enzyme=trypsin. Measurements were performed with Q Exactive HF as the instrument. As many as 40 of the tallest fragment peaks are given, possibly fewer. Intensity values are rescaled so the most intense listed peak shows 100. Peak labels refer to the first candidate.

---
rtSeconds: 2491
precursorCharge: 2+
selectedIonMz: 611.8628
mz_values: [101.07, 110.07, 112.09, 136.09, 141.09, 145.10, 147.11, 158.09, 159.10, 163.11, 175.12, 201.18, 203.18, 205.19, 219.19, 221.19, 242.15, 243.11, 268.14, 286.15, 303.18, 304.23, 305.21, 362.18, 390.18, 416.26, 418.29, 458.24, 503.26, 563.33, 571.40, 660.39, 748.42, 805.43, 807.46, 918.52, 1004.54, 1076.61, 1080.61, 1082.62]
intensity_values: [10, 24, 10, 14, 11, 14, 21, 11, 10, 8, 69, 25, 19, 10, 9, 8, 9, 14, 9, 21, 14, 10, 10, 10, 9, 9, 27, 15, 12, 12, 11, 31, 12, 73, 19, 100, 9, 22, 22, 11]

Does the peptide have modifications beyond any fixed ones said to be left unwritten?
Yes, modified as follows: an iTRAQ 8-plex tag on the N-terminus.

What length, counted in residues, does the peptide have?
Residue count: 8.

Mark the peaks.
175.12 → y1
303.18 → y2
416.26 → y3
563.33 → y4
748.42 → y6
805.43 → y7
418.29 → b1
660.39 → b4
807.46 → b5
158.09 → y1-NH3
286.15 → y2-NH3
243.11 → int. GAN
390.18 → int. GANF
503.26 → int. NFLQ
101.07 → imm(Q)
112.09 → imm(R-NH3)

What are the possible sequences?
(+304.21)-IGANFLQR, 0.99

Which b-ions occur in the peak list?
b1, b4 and b5.

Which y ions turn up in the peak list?
y1, y2, y3, y4, y6 and y7.

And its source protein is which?
Aspartate aminotransferase (A0A8C2SH06), residues 140 to 147; the same sequence is also encoded elsewhere (other genes: 3).

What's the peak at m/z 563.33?
m/z 563.33 corresponds to y4, i.e. the last 4 residues (FLQR), charge 1+.